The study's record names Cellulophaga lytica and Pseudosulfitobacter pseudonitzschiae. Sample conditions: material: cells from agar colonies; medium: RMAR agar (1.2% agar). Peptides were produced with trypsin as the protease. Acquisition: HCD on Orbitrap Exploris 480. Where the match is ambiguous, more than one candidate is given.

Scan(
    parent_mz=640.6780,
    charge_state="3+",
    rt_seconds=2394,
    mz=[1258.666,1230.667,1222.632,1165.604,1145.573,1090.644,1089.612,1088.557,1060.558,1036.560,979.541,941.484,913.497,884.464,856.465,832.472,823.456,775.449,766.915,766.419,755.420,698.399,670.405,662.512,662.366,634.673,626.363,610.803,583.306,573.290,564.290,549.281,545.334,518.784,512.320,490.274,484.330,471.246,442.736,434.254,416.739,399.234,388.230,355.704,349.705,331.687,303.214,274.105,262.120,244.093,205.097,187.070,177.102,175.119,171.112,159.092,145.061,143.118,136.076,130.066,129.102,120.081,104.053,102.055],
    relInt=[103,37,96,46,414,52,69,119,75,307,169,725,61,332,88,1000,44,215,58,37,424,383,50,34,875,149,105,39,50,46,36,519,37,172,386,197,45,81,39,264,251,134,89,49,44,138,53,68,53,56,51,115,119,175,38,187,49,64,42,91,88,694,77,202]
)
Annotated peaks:
  102.055 Imm-E
  104.053 Imm-M
  120.081 Imm-F
  143.118 int GL-CO
  159.092 Imm-W
  171.112 int GL
  175.119 y1
  177.102 int GF-CO
  187.070 int GE
  205.097 int GF
  244.093 int GEG
  262.120 int GFG
  303.214 y2
  331.687 y5++
  349.705 b5++
  388.230 y6++
  399.234 b3
  416.739 y7++
  434.254 y3
  442.736 b7++
  471.246 b8++
  490.274 y8++
  512.320 b4
  518.784 y9++
  549.281 y4
  564.290 b10-H2O++
  573.290 b10++
  583.306 y10++
  634.673 prec-H2O+++
  662.366 y5
  670.405 a5
  698.399 b5
  755.420 b6
  775.449 y6
  832.472 y7
  856.465 a7
  884.464 b7
  941.484 b8
  979.541 y8
  1036.560 y9
  1060.558 a9
  1088.557 b9
  1145.573 b10
  1165.604 y10
  1222.632 y11
  1230.667 a11
  1258.666 b11
Putative peptide: RIELWGEGFGLLDMKR
Confidence: secure
PTMs: none
Chemical formula: C87H138N24O23S
Calculated mass: 1919.0087 Da
Mass error: +1.8 ppm
Explained intensity: 91%
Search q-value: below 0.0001
Protein: RagB/SusD domain-containing protein (Celly_0664, F0RB97)
Precursor neutral mass: 1919.012 Da